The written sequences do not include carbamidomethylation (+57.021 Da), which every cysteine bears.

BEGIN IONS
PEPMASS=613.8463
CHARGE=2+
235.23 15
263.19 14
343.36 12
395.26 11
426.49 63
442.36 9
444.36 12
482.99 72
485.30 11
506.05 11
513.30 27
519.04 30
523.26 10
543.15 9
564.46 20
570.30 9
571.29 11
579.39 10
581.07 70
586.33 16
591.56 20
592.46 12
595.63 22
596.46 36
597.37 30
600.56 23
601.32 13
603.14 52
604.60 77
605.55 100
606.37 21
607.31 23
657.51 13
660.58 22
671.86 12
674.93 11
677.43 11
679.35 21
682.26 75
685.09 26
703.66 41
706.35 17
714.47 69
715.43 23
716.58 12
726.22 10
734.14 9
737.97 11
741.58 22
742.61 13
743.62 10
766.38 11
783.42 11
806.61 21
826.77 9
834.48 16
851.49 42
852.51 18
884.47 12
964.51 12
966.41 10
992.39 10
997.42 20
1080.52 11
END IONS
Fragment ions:
343.36 → y3 +PVK
444.36 → y4 +T
586.33 → y6 +AA
657.51 → y7 +A
714.47 → y8 +G
851.49 → y9 +H
426.49 → y9^2+
964.51 → y10 +I
482.99 → y10^2+
564.46 → y11^2+ +Y
263.19 → b2 +VY
513.30 → b4 +IH
570.30 → b5 +G
783.42 → b8 +AAA
884.47 → b9 +T
1080.52 → b11 +PV
834.48 → y9-NH3
235.23 → a2
485.30 → a4
604.60 → prec-H2O^2+
715.43 → y8 M+1
852.51 → y9 M+1
Candidate: VYIHGAAATPVK (0.99)
Modified residues: none
Monoisotopic mass: 1225.6819 Da
Precursor mass error: -3.1 ppm
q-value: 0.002
Observed mass: 1225.678 Da

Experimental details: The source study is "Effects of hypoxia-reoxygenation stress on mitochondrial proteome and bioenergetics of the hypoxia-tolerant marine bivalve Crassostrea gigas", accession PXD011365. The sample originates from Magallana gigas. Sample details: material: gill mitochondria; extract: phosphoprotein-enriched mitochondrial proteins. The peptides come from proteins digested with trypsin. Fragment m/z values are accurate only to about 0.5.